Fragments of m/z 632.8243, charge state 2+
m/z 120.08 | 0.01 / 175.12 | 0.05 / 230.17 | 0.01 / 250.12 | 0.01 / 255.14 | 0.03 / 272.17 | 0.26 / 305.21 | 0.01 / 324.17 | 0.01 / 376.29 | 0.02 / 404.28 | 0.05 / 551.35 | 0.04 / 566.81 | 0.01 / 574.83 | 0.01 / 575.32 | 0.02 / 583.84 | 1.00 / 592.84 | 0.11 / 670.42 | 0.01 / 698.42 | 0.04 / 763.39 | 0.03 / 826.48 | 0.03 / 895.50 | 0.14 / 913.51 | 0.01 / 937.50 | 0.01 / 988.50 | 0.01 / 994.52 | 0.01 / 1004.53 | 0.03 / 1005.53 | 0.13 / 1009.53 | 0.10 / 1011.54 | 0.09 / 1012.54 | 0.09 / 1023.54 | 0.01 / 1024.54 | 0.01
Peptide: (tmtpro)-VFFQS(ph)PR
Conf.: 99%
Competing matches: n/a
Molecular formula: C50[13C]7H87N12[15N]2O16P | Matched intensity: 71% | Backbone bonds with an ion: 6 of 6 | Organism: Homo sapiens | Observed mass: 1263.634 Da | Residues the ladder does not order: none
Ions assigned:
583.84  p-H3PO4^2
272.17  y2
895.50  b5-H3PO4
404.28  b1
175.12  y1
698.42  b3
551.35  b2
763.39  y6-H3PO4
826.48  b4
255.14  y2-NH3
376.29  a1
120.08  imm. F
305.21  intact tag
670.42  a3

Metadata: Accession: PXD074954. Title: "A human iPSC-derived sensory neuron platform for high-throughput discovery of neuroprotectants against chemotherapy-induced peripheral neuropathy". This one is from Homo sapiens. Sample conditions: run type: fraction series; extract: Fe-NTA phosphopeptide enrichment; fraction: 23. The proteins underwent trypsin digestion. Spectra were recorded on Orbitrap Ascend using HCD fragmentation.